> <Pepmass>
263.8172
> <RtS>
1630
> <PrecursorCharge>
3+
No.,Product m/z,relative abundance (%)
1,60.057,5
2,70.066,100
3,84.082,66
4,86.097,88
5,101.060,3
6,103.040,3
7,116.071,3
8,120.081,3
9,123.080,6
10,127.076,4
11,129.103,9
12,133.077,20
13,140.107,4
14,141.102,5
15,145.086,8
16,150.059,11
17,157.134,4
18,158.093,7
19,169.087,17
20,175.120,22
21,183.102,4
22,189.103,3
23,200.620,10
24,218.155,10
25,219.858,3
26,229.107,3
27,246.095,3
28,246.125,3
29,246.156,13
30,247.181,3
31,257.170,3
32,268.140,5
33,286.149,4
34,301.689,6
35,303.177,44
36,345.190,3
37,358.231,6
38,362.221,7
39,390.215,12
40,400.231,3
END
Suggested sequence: KFGGPGAR
Chance of being right: 0.95
PTMs: none
Precursor error: +0.6 ppm
Explained intensity: 54%
Backbone bonds with an ion: 4 of 7
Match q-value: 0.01
Source protein: Small ribosomal subunit protein uS9 (RPS16, P62249)
Protein positions: 131-138
Organism: Homo sapiens
Observed mass: 788.430 Da
Order not shown by the fragments: K1-G4
Fragment annotation:
imm. P 70.07
imm. K-NH3 84.08
y3+ 303.18
y1+ 175.12
y2+ 246.16
b4+ 390.22
y4++ 200.62
y1-NH3+ 158.09
a4+ 362.22
y3-NH3+ 286.15
imm. F 120.08
y4+ 400.23

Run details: Material from Homo sapiens was analysed. Total extracts run on SDS-PAGE; histone and SNAP-H3.3 bands excised, propionylated, trypsin digested, C8 StageTip cleaned; C18 nanoLC 50-min gradient, Q Exactive HF DDA top10. The digest was prepared with trypsin. Spectra were acquired by HCD fragmentation; the instrument was Q Exactive HF.